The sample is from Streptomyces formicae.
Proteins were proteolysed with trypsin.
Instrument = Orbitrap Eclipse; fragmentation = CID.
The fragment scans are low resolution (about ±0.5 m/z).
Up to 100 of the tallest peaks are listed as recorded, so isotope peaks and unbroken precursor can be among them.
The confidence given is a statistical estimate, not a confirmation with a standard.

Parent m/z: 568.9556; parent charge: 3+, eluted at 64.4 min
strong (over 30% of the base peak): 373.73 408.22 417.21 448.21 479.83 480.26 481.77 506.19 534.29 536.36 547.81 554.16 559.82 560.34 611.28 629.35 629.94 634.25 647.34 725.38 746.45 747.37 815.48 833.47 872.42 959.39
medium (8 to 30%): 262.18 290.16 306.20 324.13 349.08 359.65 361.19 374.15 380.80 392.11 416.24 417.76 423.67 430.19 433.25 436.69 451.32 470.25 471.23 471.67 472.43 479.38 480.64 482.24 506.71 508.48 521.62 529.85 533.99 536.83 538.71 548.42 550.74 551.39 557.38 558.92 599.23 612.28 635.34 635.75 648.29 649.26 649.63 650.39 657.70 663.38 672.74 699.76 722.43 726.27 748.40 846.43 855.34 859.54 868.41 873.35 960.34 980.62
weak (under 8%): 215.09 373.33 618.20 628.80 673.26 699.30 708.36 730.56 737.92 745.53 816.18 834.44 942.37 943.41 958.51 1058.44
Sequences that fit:
  [+304.2071]-QVDVSFNYSADR (0.99)
PTMs: a TMTpro tag on the N-terminus
Chemical formula: C68[13C]7H114N18[15N]2O25
Calculated mass: 1703.8440 Da
Protein: Chaperone protein DnaK (KY5_6294c, A0A291QIA0)
Protein positions: 513-524
Taxon: Streptomyces formicae
Neutral mass: 1703.845 Da
Peak annotations: 290.16 -> y2, 361.19 -> y3, 430.19 -> y4-H2O, 433.25 -> b1, 436.69 -> y7++, 448.21 -> y4, 480.26 -> y8++, 481.77 -> b6-H2O++, 529.85 -> y9++, 547.81 -> b7++, 611.28 -> y5, 612.28 -> y5 M+1, 629.35 -> b8++ or b3-H2O, 647.34 -> b3, 648.29 -> b3 M+1, 699.30 -> b10-H2O++, 725.38 -> y6, 726.27 -> y6 M+1, 746.45 -> b4, 815.48 -> b5-H2O, 833.47 -> b5, 834.44 -> b5 M+1, 872.42 -> y7, 873.35 -> y7 M+1, 942.37 -> y8-NH3, 959.39 -> y8, 960.34 -> y8 M+1, 980.62 -> b6, 1058.44 -> y9